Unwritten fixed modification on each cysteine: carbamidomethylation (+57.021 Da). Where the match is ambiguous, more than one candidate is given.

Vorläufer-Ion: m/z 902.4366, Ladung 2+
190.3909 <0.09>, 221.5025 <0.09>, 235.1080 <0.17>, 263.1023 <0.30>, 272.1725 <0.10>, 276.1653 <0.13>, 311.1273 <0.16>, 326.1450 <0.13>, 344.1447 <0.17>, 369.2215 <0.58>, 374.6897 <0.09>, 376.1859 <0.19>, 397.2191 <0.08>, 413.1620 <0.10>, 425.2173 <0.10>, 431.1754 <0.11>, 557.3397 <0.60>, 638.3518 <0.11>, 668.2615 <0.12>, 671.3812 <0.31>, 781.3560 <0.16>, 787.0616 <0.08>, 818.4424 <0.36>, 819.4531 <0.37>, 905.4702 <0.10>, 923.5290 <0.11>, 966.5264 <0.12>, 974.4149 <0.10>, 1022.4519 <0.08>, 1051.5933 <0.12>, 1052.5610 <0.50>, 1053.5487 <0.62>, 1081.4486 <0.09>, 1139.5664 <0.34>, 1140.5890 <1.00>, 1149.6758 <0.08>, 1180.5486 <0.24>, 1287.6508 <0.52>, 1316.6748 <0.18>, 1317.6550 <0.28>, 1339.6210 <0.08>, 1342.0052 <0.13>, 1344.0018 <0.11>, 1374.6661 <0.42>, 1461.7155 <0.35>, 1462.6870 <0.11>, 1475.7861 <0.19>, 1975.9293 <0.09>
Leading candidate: DDISSFSSFFNPAITR, 0.90
Modified residues: none | Molecular formula: C81H118N20O27 | Calculated mass: 1802.8475 Da | Cleavages seen: 8 of 15 | Residues the ladder does not order: D1-I3, S5-F6, S8-F9, P12-I14, T15-R16
Labelled peaks: y2 = 276.1653 | b3 = 344.1447 | b4-H2O = 413.1620 | b4 = 431.1754 | y5 = 557.3397 | y6 = 671.3812 | y7 = 818.4424 | y7 13C = 819.4531 | y9 = 1052.5610 | y10 = 1139.5664

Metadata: The sample was sourced from Verticillium dahliae JR2. Experimental condition: strain: JR2; material: mycelium; medium: potato dextrose medium; time: 72 h growth; extract: GFP-Trap affinity pull-down. The digesting enzyme was trypsin. MS/MS acquired on Q Exactive HF. These are deconvoluted peaks, so an ion of higher charge, the precursor included, can appear at its 1+ m/z.